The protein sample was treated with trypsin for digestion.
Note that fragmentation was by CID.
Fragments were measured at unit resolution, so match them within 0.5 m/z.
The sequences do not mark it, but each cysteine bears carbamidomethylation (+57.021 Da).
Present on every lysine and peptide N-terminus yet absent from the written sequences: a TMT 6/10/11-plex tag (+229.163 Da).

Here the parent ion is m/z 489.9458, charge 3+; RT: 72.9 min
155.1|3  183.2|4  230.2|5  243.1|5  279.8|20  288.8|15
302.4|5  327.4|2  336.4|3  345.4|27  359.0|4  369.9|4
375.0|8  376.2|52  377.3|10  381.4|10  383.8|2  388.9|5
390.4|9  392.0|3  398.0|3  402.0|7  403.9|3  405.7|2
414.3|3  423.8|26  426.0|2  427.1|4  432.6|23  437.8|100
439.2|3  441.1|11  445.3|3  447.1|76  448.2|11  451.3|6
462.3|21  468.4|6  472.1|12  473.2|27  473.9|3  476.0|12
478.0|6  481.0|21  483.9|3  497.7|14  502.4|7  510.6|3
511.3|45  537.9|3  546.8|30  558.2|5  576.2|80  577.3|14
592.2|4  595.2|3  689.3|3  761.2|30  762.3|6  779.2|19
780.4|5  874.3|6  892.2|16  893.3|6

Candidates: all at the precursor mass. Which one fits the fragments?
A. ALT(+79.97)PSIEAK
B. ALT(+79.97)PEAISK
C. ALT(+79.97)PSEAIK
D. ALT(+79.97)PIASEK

Best fit: A
b and y ions matched in the spectrum: 11 for A, 7 for B, 7 for C and 5 for D.

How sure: very high
Identified fragments: [(288.8, "y3++"), (345.4, "y4++"), (376.2, "y1"), (377.3, "y1 iso1"), (390.4, "b5++"), (414.3, "b2"), (447.1, "y2"), (448.2, "y2 iso1"), (462.3, "b7-H3PO4++"), (497.7, "b8-H3PO4++"), (511.3, "b7++"), (546.8, "b8++"), (558.2, "y3-H2O"), (576.2, "y3"), (577.3, "y3 iso1"), (595.2, "b3"), (689.3, "y4"), (761.2, "b5-H2O"), (762.3, "b5-H2O iso1"), (779.2, "b5"), (780.4, "b5 iso1"), (892.2, "b6"), (893.3, "b6 iso1")]